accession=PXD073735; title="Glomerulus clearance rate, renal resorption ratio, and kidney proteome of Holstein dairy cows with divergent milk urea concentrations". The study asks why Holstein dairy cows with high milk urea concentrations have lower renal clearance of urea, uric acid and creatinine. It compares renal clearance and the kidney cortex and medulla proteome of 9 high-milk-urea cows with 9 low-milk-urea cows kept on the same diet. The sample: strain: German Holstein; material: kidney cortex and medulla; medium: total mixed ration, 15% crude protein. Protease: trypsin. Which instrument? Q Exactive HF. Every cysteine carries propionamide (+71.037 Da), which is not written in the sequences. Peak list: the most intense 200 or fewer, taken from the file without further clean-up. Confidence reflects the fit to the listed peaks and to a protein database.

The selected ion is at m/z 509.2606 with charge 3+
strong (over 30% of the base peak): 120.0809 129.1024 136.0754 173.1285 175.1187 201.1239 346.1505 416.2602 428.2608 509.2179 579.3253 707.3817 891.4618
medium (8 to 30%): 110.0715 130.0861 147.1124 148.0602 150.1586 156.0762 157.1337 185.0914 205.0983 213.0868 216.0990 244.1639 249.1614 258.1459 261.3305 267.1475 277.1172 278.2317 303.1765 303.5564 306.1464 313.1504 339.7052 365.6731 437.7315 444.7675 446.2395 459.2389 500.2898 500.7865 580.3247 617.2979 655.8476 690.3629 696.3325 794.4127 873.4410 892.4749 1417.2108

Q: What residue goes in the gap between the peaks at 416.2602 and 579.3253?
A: Gap 163.0651: tyrosine (Y), residue mass 163.0633.

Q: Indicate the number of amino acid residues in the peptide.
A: 13 amino acid residues.

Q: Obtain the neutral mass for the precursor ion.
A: 1524.760 Da; that is (m/z − 1.00728) times 3.

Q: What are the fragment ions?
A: 175.12: y1 +R; 303.18: y2 +Q; 416.26: y3 +L; 579.33: y4 +Y; 707.38: y5 +Q; 794.41: y6 +S; 891.46: y7 +P; 446.24: y7++; 201.12: b2 +LS; 173.13: a2; 185.09: int. PS; 205.10: int. GF; 216.10: int. SQ; 277.12: int. FE; 306.15: int. TGF; 313.15: int. PSQ; 120.08: F immonium; 136.08: Y immonium; 580.32: y4 iso1

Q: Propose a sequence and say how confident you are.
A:
1. LSTGFEPSQYLQR [secure]

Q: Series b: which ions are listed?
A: b2.

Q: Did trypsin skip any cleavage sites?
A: No missed sites.